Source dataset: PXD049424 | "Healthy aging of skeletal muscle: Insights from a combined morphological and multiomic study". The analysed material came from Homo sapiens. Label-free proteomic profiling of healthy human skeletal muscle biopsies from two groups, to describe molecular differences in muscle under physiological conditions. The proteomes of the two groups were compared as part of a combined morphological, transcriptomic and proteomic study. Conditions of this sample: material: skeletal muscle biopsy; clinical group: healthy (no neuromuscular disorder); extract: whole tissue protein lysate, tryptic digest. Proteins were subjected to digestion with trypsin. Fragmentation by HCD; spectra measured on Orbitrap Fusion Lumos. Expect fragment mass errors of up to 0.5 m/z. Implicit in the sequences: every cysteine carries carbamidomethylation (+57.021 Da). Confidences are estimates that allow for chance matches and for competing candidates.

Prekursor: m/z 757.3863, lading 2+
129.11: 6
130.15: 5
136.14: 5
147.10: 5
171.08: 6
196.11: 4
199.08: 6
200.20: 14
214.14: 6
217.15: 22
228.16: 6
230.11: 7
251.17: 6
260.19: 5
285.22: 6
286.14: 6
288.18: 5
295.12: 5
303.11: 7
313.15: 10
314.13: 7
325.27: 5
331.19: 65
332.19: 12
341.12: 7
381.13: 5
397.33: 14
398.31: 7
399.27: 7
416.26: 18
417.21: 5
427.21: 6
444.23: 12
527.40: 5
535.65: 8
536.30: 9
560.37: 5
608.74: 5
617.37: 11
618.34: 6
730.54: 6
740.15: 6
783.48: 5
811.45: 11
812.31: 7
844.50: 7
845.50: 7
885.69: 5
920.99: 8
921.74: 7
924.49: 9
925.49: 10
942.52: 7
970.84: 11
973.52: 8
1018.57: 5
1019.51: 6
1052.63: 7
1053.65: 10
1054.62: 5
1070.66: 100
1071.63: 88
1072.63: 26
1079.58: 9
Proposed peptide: TDNLPENLGYHLK (secure)
Mods: none
Chemical formula: C67H104N18O22
Theoretical neutral mass: 1512.7573 Da
Matched intensity: 46%
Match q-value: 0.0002
Neutral mass: 1512.758 Da
Stretches of unproven order: T1-D2
Peak labels:
ion	m/z
y1	147.10
y2	260.19
y3	397.33
y4	560.37
y5	617.37
y6	730.54
y7	844.50
y8	973.52
y9	1070.66
b2	217.15
b3	331.19
b4	444.23
y1-H2O	129.11
y9-H2O	1052.63
y9-NH3	1053.65
b2-H2O	199.08
b3-H2O	313.15
b4-NH3	427.21
a3	303.11
a4	416.26
Y immonium	136.14
y9-NH3 M+1	1054.62